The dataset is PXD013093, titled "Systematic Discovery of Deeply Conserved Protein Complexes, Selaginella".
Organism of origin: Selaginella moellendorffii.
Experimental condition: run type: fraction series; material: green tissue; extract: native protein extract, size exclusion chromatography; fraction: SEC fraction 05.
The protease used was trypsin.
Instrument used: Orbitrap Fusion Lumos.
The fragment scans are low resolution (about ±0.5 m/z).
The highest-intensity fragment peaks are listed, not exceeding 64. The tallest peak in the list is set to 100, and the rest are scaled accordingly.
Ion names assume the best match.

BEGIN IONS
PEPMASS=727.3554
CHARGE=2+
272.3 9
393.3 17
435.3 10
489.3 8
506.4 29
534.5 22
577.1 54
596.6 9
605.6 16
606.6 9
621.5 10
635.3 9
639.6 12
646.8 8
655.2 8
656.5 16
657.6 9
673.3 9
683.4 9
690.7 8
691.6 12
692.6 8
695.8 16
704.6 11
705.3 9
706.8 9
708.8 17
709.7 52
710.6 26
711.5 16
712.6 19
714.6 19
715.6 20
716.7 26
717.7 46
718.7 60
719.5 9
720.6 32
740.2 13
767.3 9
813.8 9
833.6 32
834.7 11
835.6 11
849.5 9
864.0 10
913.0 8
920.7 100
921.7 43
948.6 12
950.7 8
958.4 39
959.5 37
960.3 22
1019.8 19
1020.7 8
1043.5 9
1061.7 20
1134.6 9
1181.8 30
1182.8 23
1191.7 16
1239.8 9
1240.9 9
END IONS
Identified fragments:
- 393.3: y3 +AM[Oxidation]R
- 605.6: y5 +VI
- 720.6: y6 +D
- 833.6: y7 +L
- 920.7: y8 +S
- 1019.8: y9 +V
- 1134.6: y10 +D
- 1191.7: y11 +G
- 596.6: y11^2
- 435.3: b4
- 534.5: b5 +V
- 621.5: b6 +S
- 849.5: b8 +LD
- 948.6: b9 +V
- 1061.7: b10 +I
- 506.4: y4 or a5
- 718.7: precursor-H2O^2
- 834.7: y7+i
- 921.7: y8+i
- 1020.7: y9+i
Proposed peptides: {"FDGDVSLDVIAM[Oxidation]R": "very strong, 99%"}
Modifications: oxidation on M12
Theoretical neutral mass: 1452.6919 Da
Precursor mass error: +3.0 ppm
Intensity explained: 40%
Backbone bonds with an ion: 9 of 12
Protein match: AAA+ ATPase domain-containing protein (SELMODRAFT_152929, D8S6S4)
Position in protein: 321-333
Organism: Selaginella moellendorffii
Observed mass: 1452.696 Da